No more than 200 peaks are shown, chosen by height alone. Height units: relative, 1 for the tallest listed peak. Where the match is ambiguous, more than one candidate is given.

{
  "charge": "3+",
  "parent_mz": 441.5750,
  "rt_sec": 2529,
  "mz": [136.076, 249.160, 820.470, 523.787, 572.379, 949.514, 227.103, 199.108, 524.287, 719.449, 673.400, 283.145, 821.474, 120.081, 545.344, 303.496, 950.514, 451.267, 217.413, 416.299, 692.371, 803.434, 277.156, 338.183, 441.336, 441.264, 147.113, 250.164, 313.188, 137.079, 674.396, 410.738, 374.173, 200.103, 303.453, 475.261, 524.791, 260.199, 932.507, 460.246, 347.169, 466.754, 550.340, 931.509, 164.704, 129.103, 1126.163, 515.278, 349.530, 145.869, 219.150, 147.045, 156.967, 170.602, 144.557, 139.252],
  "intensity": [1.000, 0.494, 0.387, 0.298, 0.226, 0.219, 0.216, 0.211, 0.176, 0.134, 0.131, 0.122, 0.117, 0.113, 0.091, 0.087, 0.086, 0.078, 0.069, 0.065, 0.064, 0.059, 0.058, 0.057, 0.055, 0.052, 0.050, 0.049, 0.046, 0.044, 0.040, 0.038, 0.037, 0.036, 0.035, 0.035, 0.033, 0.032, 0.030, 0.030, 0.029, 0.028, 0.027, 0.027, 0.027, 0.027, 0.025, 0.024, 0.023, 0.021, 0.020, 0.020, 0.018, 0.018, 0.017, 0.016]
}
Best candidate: YLPEFQELRK, firm
Mass error: +0.1 ppm; Share of listed intensity explained: 73%; Bonds covered: 7 of 9; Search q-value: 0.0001; Organism: Drosophila melanogaster; Stretches of unproven order: Y1-L2, L8-R9
Peak labels: y_1 at 147.113 | y_3 at 416.299 | y_4 at 545.344 | y_5 at 673.400 | y_6 at 820.470 | y_6^2 at 410.738 | y_7 at 949.514 | y_7^2 at 475.261 | y_8^2 at 523.787 | y_8^3 at 349.530 | b_2 at 277.156 | y_1-H2O at 129.103 | y_7-H2O at 931.509 | y_8-NH3^2 at 515.278 | a_2 at 249.160 | int. PE-CO at 199.108 | int. PE at 227.103 | int. PEF at 374.173 | immonium F at 120.081 | immonium Y at 136.076 | immonium Y isotope at 137.079 | a_2 isotope at 250.164 | y_8^2 isotope at 524.287 | y_8^2 2nd isotope at 524.791 | y_6 isotope at 821.474 | y_7-H2O isotope at 932.507 | y_7 isotope at 950.514

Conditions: The sample was obtained from Drosophila melanogaster. Cells were separated with a subcellular protein fractionation kit with an adapted MNase step, then digested by iST with SP3. Peptides were run on nanoLC C18 with a 50-min gradient and DDA on a Q Exactive HF or Orbitrap Exploris 480. Conditions of this sample: material: cultured cells; medium: Schneider's Drosophila medium; time: 48 h. Proteolytic enzyme: trypsin. Run on Q Exactive HF, fragmented with HCD.